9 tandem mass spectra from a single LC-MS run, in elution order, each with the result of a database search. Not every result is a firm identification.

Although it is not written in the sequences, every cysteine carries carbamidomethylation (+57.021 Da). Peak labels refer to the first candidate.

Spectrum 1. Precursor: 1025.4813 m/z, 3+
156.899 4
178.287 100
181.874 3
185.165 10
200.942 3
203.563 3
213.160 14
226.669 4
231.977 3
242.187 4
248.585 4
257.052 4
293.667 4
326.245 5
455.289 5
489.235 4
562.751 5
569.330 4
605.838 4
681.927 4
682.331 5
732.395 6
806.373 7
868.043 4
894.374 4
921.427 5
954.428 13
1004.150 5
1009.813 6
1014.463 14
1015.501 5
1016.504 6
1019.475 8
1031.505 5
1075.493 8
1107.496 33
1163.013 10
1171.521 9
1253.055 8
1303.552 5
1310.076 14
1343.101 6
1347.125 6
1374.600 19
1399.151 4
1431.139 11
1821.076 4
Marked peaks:
185.165	a2
213.160	b2
326.245	b3
455.289	b4
569.330	b5
682.331	y12^2
732.395	b6
806.373	y14^2
921.427	y16^2
954.428	y25^3
1014.463	y18^2
1015.501	y9
1016.504	y9 M+1
1019.475	parent-NH3^3
1075.493	y20-CH4SO^2
1107.496	y20^2
1163.013	y21-NH3^2
1171.521	y21^2
1253.055	y22^2
1310.076	y23^2
1374.600	y24^2
1431.139	y25^2
Peptide: LVIENYQGEGEMVTM[Oxidation]PNHPNKPEMGSR picked at isotope +1
Reliability: 85%
Chemical formula: C129H205N37O44S3 | Stretches of unproven order: L1-V2, G8-E9, G10-E11, M12-V13, T14-M15, P16-H18, P19-R27

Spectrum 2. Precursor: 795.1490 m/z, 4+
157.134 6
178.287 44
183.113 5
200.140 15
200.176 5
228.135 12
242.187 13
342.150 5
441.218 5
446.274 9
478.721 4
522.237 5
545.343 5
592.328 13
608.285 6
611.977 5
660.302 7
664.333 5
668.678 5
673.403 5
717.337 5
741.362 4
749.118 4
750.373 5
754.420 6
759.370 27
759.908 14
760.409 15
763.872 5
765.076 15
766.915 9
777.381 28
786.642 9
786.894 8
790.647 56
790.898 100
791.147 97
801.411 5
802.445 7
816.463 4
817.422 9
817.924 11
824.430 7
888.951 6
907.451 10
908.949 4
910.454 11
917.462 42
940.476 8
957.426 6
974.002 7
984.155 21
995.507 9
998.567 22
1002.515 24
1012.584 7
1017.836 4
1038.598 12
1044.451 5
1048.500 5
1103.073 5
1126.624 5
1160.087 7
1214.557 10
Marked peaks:
200.140	a2
228.135	b2
342.150	b3-NH3
441.218	b4-NH3
446.274	y4
478.721	b8-H2O^2
522.237	b9-H2O^2
545.343	y5
611.977	y17^3
668.678	y19^3
673.403	y6
759.908	y14^2
760.409	y14^2 M+1
763.872	b14-H2O^2
790.647	parent-H2O^4
790.898	parent-NH3^4
791.147	parent-NH3^4 M+1
802.445	y7
817.422	y15^2
817.924	y15^2 M+1
888.951	y16^2
907.451	y25^3
908.949	y17-NH3^2
917.462	y17^2
940.476	y26^3
957.426	b8-NH3
974.002	y18^2
984.155	y27^3
998.567	y9
1002.515	y19^2
1044.451	b9-NH3
1126.624	y10
1160.087	y22^2
1214.557	b11-NH3
Peptide: QVMVYTHDSIGLGE[Methyl]DGPTHQPVEQVASLR
Reliability: 60%
Alternative assignments: QVMVYTHDSIGLGED[Methyl]GPTHQPVEQVASLR - 25%
The site of the modification is ambiguous.

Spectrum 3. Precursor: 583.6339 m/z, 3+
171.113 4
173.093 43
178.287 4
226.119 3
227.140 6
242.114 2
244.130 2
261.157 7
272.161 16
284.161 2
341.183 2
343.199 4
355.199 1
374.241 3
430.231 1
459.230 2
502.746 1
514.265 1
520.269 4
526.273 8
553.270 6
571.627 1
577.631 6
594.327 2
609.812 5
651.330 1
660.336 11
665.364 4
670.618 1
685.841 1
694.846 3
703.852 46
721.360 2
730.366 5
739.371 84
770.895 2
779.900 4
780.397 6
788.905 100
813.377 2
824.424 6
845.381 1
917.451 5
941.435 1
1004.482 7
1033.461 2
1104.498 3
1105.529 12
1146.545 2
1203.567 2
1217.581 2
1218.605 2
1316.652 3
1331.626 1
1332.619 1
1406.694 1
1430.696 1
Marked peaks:
171.113	int(AV)
173.093	b2
244.130	y2-NH3
261.157	y2
272.161	b3
343.199	b4
374.241	y3
430.231	b5
459.230	y8^2
502.746	y9^2
526.273	y15^3
553.270	y10^2
577.631	parent-H2O^3
594.327	y5
609.812	y11^2
651.330	y12-H2O^2
660.336	y12^2
665.364	y6
694.846	y13-H2O^2
703.852	y13^2
730.366	y14-H2O^2
739.371	y14^2
779.900	y15-H2O^2
780.397	y7
788.905	y15^2
824.424	y16^2
917.451	y8
1004.482	y9
1105.529	y10
1218.605	y11
1406.694	y13
Peptide: TAVASTITSHDAGYINK
Reliability: 99%
Chemical formula: C75H121N21O27 | Stretches of unproven order: G13-Y14, N16-K17

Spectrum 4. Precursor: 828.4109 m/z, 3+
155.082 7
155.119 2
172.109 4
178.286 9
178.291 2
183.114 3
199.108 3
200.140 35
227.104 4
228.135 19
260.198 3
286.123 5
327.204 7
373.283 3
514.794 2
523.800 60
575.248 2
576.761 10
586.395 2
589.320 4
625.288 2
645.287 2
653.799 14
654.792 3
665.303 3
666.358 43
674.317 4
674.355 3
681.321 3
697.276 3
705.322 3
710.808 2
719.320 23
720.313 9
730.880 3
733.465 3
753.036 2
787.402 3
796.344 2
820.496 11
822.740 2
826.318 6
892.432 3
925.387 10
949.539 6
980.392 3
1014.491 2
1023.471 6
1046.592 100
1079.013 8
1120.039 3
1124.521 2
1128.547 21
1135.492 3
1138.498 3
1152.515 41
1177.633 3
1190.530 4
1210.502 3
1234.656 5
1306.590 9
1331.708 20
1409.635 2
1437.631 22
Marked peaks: no ion series assigned
Peptide: none found

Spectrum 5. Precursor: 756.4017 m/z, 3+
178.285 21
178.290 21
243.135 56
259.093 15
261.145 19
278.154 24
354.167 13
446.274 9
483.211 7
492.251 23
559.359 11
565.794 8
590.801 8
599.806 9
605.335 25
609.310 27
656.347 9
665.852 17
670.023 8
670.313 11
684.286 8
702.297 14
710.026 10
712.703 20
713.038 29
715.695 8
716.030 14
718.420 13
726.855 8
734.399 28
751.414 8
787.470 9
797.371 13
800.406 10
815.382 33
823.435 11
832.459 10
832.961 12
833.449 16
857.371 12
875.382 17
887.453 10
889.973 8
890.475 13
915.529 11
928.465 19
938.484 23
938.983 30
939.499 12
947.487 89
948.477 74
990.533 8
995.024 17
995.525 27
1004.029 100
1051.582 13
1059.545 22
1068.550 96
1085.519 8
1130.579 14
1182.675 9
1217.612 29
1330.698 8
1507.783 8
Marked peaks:
243.135	y2-H2O
259.093	b2
261.145	y2
590.801	b10-H2O^2
599.806	b10^2
656.347	b11^2
734.399	b12^2
800.406	y7
832.459	b14^2
832.961	b14^2 M+1
857.371	b7-H2O
875.382	b7
889.973	b15^2
890.475	b15^2 M+1
947.487	b16^2
995.024	b17-H2O^2
995.525	b17-H2O^2 M+1
1004.029	b17^2
1051.582	y9-H2O
1059.545	b18-H2O^2
1068.550	b18^2
1085.519	b9
1182.675	y10
Peptide: EEKPEFDPILLRPVDDLEL
Reliability: 99%
Chemical formula: C103H163N23O34 | Stretches of unproven order: K3-D7, P8-I9, P13-V14

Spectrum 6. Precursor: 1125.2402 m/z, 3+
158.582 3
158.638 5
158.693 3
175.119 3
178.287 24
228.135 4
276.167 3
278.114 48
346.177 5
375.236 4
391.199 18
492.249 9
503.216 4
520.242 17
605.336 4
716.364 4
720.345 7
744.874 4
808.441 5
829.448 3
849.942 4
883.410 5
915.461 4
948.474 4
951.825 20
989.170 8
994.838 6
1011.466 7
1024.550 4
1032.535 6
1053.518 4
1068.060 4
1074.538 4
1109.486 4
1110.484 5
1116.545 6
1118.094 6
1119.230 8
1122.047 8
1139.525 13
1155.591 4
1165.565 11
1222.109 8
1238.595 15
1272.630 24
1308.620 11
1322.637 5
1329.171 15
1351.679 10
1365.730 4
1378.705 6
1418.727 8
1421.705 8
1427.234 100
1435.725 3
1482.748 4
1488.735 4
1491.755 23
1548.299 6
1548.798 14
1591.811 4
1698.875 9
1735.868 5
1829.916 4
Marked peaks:
175.119	y1
228.135	int(NI)
278.114	b2
391.199	b3
492.249	a4
503.216	b4-NH3
520.242	b4
716.364	b6
720.345	y6
744.874	y12^2
829.448	b7
849.942	y14^2
883.410	y7
915.461	y15^2
994.838	y25^3
1011.466	y8
1032.535	y26^3
1053.518	y17^2
1068.060	b18^2
1119.230	parent-NH3^3
1122.047	y18^2
1139.525	y9
1165.565	y19^2
1222.109	y20^2
1238.595	y10
1272.630	y21^2
1329.171	y22^2
1351.679	y11
1378.705	y23^2
1418.727	y24-NH3^2
1427.234	y24^2
1482.748	y25-H2O^2
1488.735	y12
1491.755	y25^2
1548.299	y26^2
1548.798	y26^2 M+1
1698.875	y14
1829.916	y15
Peptide: YNIEPVITLSHFEMPLHLVQQYGSWTNR picked at isotope +1
Reliability: 99%
Chemical formula: C155H230N40O43S | Stretches of unproven order: Y1-N2, F12-E13, P15-L16, G23-N27

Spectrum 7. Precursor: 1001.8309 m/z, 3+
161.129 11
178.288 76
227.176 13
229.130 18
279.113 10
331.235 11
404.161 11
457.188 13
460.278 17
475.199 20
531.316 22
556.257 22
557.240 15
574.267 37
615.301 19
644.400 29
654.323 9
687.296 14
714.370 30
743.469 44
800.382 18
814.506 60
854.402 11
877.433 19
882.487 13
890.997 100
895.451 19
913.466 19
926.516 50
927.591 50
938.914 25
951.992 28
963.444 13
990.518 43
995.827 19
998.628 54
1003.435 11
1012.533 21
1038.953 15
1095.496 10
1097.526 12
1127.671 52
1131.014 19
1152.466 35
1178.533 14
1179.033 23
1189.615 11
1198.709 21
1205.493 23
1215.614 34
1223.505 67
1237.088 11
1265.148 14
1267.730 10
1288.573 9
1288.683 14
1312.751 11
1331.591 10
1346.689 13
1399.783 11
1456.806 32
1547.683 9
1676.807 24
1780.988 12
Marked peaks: no ion series assigned
Peptide: none found

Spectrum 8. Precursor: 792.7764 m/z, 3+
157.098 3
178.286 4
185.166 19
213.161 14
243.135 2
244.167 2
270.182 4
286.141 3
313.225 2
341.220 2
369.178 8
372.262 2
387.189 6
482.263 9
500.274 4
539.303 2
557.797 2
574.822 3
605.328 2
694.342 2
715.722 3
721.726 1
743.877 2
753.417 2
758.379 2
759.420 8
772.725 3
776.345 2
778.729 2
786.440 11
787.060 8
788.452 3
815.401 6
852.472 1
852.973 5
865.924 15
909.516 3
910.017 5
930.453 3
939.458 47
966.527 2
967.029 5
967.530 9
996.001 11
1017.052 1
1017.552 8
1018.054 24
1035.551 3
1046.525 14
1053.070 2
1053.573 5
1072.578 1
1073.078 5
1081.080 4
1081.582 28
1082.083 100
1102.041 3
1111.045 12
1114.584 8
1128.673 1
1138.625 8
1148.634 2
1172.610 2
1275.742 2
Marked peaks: no ion series assigned
Peptide: no reliable match

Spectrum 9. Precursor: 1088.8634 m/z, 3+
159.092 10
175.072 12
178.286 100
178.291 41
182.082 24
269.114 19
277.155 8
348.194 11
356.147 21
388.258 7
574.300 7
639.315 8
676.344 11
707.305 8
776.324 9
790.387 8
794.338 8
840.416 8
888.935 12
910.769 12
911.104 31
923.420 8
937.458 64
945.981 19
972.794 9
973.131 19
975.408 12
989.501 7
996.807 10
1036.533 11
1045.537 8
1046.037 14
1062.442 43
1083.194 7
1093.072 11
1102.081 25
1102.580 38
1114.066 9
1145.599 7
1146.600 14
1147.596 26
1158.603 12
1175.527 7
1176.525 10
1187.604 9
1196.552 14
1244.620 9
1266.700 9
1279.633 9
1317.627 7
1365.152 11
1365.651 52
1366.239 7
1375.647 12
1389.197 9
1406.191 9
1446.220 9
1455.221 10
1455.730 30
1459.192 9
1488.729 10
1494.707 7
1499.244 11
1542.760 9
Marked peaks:
182.082	y1
269.114	y2
356.147	y3
574.300	b11^2
676.344	b6
790.387	b8
888.935	b17^2
937.458	b9
975.408	y10
1036.533	b20-H2O^2
1045.537	b20^2
1046.037	b20^2 M+1
1062.442	y11
1083.194	parent-NH3^3
1093.072	b21-H2O^2
1102.081	b21^2
1102.580	b21^2 M+1
1145.599	b22^2
1147.596	b11
1175.527	y12
1176.525	y12 M+1
1375.647	y14
1446.220	b29-H2O^2
1455.221	b29^2
1455.730	b29^2 M+1
1488.729	y15
Peptide: GRYEGIGGFPIGTQEDVLSLISGGFDSGVSSY
Reliability: 90%
Chemical formula: C145H218N36O50 | Stretches of unproven order: G1-I6, P10-I11, G12-V17, S19-L20, G23-V29

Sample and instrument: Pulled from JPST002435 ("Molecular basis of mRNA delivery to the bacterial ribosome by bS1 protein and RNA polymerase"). The sample was taken from Escherichia coli. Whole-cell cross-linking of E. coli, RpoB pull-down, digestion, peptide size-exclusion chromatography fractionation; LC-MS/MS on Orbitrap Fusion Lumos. Sample conditions: fraction: peptide SEC fraction 7. The digesting enzyme was trypsin. Spectra were acquired by HCD fragmentation; the instrument was Orbitrap Fusion Lumos.